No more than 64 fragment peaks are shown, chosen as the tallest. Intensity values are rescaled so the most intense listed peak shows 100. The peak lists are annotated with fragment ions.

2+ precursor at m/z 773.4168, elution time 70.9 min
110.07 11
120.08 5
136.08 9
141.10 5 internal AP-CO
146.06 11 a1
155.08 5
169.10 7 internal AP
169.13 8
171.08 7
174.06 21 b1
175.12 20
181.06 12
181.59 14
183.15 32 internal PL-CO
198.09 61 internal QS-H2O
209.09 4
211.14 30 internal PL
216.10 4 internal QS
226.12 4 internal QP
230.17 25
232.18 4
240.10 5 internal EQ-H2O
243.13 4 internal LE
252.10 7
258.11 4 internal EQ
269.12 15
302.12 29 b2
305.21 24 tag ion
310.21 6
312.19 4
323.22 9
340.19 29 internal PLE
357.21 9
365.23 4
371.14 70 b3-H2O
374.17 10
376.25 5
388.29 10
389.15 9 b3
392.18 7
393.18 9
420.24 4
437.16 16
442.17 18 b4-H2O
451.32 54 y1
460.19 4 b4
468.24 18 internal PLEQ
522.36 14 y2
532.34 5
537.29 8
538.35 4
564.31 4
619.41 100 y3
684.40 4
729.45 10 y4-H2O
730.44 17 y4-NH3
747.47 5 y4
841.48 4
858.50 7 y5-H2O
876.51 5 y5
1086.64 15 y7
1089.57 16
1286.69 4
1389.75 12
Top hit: (ac)-MQSAPLEQPAK(tmtpro) [0.99]
Modified residues: acetylation on the N-terminus and a TMTpro tag on K11
Formula: C61[13C]7H113N15[15N]2O21S
Theoretical neutral mass: 1544.8193 Da
Precursor mass error: -0.2 ppm
Share of listed intensity explained: 67%
Cleavages seen: 9 of 10
From protein: Deoxynucleoside triphosphate triphosphohydrolase SAMHD1 (Samhd1, Q60710)
Location: 32-42
Residues the ladder does not order: P5-L6

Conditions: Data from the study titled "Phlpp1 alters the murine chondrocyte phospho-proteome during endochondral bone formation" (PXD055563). Sample species: Mus musculus. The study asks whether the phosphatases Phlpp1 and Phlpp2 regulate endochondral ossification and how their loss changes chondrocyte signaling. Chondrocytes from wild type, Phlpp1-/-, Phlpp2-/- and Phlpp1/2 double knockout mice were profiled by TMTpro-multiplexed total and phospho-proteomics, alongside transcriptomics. Experimental condition: material: chondrocytes; extract: total protein (unenriched); fraction: 05. Peptides were produced with trypsin as the protease. The experiment used Orbitrap Fusion Lumos as its mass spectrometer.